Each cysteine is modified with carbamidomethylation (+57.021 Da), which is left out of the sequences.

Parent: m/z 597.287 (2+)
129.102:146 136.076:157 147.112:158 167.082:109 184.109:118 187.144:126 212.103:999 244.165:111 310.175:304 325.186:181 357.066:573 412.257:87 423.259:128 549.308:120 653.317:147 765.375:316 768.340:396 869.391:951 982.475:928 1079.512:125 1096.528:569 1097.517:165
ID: PNLTDDDIYK
Probability correct: 99%
Theoretical neutral mass: 1192.5612 Da; Intensity explained: 75%; Bond coverage: 8 of 9; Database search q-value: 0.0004; Precursor neutral mass: 1192.559 Da
Peak identities:
129.10 → y(1)-H2O
136.08 → Y immonium
147.11 → y(1)
184.11 → a(2)
212.10 → b(2)
310.18 → y(2)
325.19 → b(3)
423.26 → y(3)
653.32 → y(5)
768.34 → y(6)
869.39 → y(7)
982.48 → y(8)
1096.53 → y(9)

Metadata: Species in the dataset: Spodoptera frugiperda and Trichoplusia ni. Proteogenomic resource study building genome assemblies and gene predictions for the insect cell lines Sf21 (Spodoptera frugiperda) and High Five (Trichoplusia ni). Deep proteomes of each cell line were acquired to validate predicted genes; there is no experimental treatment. Conditions of this sample: strain: High Five; material: cells; extract: tryptic peptides, high pH reversed-phase prefractionated; method: MaxQuant Andromeda peak list, HCD FTMS. The digestion used trypsin. Fragment peaks have been charge-reduced to 1+ wherever their charge could be determined.